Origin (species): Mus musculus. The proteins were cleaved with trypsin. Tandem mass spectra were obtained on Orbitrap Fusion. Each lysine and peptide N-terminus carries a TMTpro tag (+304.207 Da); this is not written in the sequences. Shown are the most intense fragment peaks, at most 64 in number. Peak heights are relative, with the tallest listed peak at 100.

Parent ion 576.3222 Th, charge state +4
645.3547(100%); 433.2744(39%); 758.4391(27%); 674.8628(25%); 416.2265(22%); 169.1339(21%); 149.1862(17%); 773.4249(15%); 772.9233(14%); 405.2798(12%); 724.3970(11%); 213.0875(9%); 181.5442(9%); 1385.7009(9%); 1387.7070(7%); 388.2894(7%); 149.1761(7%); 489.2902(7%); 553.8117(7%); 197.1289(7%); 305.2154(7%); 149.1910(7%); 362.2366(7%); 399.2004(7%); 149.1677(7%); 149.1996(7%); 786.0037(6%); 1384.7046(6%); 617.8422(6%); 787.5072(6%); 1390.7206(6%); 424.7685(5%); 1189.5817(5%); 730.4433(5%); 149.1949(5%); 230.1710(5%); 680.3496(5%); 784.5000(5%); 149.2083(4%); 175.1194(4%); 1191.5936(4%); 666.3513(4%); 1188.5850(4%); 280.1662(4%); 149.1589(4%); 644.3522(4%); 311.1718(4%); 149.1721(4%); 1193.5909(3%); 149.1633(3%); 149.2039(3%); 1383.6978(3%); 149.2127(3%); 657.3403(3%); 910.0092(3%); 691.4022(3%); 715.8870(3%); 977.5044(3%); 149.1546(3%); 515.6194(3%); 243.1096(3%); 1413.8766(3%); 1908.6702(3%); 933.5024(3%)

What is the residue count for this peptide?
16 residues long.

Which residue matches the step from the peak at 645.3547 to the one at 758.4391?
The distance between the peaks is 113.0844, which fits the residue mass of leucine or isoleucine (L/I), 113.0841.

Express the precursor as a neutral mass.
With 1.00728 as the proton mass, (m/z − 1.00728) × 4 = 2301.260 Da.

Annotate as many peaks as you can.
| m/z | ion |
|---|---|
| 175.1194 | y1 |
| 416.2265 | y4 |
| 424.7685 | y5++ |
| 489.2902 | y6++ |
| 553.8117 | y7++ |
| 617.8422 | y8++ |
| 674.8628 | y9++ |
| 724.3970 | y10++ |
| 772.9233 | y11++ |
| 515.6194 | y11+++ |
| 362.2366 | b1 |
| 433.2744 | b2 |
| 645.3547 | b4 |
| 758.4391 | b5 |
| 399.2004 | y4-NH3 |
| 666.3513 | y9-NH3++ |
| 715.8870 | y10-NH3++ |
| 405.2798 | a2 |
| 730.4433 | a5 |
| 169.1339 | int PV-CO |
| 197.1289 | int PV |
| 213.0875 | int PD |
| 243.1096 | int NQ |
| 311.1718 | int PVN |
| 305.2154 | intact tag |
| 773.4249 | y11++ 13C |

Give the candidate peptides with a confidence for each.
GAPDLPVNQEEKPGSR [0.99]

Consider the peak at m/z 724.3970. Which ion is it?
The signal at m/z 724.3970 is annotated y10++: the last 10 residues (VNQEEKPGSR), charge 2+.

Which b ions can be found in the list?
b1, b2, b4 and b5.